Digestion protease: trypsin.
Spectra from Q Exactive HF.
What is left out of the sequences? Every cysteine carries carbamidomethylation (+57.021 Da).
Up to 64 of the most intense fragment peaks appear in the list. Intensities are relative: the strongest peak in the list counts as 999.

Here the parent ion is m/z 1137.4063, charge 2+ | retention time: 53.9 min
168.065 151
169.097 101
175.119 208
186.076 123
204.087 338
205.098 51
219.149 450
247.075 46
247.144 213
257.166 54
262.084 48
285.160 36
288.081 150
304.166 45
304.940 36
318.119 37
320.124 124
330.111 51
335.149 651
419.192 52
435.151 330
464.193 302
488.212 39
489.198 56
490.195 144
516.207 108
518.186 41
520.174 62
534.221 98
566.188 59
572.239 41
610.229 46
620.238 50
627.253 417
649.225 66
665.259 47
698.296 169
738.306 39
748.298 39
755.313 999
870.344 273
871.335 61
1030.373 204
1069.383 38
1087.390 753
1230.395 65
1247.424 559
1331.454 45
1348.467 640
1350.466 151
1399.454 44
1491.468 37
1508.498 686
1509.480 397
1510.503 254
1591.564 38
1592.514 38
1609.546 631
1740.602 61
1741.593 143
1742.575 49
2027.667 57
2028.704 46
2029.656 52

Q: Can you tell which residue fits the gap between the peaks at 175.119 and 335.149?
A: The spacing of 160.030 matches cysteine (C) with carbamidomethylation, whose residue mass is 160.031.

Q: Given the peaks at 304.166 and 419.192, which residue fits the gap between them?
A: The difference is 115.026, which corresponds to aspartate (D), residue mass 115.027.

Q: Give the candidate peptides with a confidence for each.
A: VFGDDMTCTCGCDGAYECR, 99%

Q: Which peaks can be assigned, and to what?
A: y(1) = 175.119, int. FG = 205.098, a(2) = 219.149, int. DM = 247.075, b(2) = 247.144, int. TC = 262.084, int. GDD = 288.081, b(3) = 304.166, y(2)-NH3 = 318.119, int. FGD = 320.124, y(2) = 335.149, b(4) = 419.192, int. FGDD = 435.151, y(3) = 464.193, b(5)-H2O = 516.207, b(5) = 534.221, y(4)-NH3 = 610.229, y(4) = 627.253, b(6) = 665.259, y(5) = 698.296, b(7)-H2O = 748.298, y(6) = 755.313, y(7) = 870.344, y(8) = 1030.373, y(9)-H2O = 1069.383, y(9) = 1087.390, y(10)-NH3 = 1230.395, y(10) = 1247.424, y(11)-NH3 = 1331.454, y(11) = 1348.467, y(12)-NH3 = 1491.468, y(12) = 1508.498, y(13)-NH3 = 1592.514, y(13) = 1609.546, y(14) = 1740.602, y(17) = 2027.667

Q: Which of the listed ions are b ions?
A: b2, b3, b4, b5 and b6.